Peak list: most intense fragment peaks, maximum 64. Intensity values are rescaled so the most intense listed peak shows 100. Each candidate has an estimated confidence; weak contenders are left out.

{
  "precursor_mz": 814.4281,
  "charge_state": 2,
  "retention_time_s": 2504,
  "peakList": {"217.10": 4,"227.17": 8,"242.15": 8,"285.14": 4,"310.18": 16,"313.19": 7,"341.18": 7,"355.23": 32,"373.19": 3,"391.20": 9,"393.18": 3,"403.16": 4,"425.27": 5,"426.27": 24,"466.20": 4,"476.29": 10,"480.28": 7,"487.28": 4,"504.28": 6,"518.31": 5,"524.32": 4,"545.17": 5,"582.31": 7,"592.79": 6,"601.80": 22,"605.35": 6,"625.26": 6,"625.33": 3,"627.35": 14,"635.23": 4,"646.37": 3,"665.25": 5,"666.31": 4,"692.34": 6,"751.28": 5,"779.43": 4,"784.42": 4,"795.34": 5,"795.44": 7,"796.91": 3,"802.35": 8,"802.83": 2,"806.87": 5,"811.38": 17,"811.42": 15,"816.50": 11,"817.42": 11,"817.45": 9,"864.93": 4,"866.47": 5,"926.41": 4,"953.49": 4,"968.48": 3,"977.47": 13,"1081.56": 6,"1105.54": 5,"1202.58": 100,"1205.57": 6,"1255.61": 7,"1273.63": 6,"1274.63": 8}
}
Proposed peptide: LLQAPQEDSQMLVR, 0.50; or LLQAPQEDSQMIVR, 0.50
These differ only by I and L, which have the same mass.
Fragment annotation, taking the likeliest candidate: y_4 at 518.31, y_5 at 646.37, y_8 at 977.47, y_9 at 1105.54, y_10 at 1202.58, y_10++ at 601.80, y_11 at 1273.63, b_2 at 227.17, b_3 at 355.23, b_4 at 426.27, y_10-H2O++ at 592.79, y_11-H2O at 1255.61, y_12-H2O++ at 692.34, LQ internal at 242.15, QML internal at 373.19, y_11 iso1 at 1274.63

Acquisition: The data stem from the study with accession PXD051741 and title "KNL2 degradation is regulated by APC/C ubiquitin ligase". Sample source (organism): Arabidopsis thaliana. Experimental condition: extract: IgG bead affinity purification, in-gel tryptic digest. Digest: trypsin. The instrument used was maXis.